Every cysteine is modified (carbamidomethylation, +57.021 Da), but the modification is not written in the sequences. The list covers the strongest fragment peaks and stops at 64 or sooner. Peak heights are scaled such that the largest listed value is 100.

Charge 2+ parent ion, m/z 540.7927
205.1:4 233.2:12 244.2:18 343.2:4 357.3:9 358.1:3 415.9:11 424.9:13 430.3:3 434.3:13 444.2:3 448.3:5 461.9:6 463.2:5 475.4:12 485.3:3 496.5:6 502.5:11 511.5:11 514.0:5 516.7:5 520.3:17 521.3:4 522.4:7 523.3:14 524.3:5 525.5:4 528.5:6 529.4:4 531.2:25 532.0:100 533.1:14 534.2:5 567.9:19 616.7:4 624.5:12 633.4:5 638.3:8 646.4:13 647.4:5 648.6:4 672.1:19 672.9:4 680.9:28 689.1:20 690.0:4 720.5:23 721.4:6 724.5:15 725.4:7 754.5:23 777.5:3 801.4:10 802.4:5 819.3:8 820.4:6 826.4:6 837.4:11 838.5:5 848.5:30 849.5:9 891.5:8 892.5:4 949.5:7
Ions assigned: y2 = 244.2 | y3 = 357.3 | y4 = 520.3 | y5 = 633.4 | y6 = 720.5 | y7 = 848.5 | y7^2 = 424.9 | y8 = 949.5 | y8^2 = 475.4 | b2 = 233.2 | b4 = 448.3 | b6 = 724.5 | b7 = 837.4 | y7-H2O^2 = 415.9 | b3-H2O = 343.2 | a2 = 205.1 | precursor-H2O^2 = 532.0 | y3 iso1 = 358.1 | y4 iso1 = 521.3 | y6 iso1 = 721.4 | b6 iso1 = 725.4 | b7 iso1 = 838.5 | y7 iso1 = 849.5
Likeliest peptide: MTQSIYIPK
Confidence in the match: almost certain, 99%
PTMs: none
Chemical formula: C49H81N11O14S
Calculated mass: 1079.5685 Da
Precursor mass error: +2.2 ppm
Matched intensity: 47%
Bond coverage: 7 of 8

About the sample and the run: Taxonomy: Magallana gigas. Experimental condition: material: gill mitochondria; extract: phosphoprotein-enriched mitochondrial proteins. Peptides were produced with trypsin as the protease. Fragment masses are of low resolution, good to about 0.5 m/z.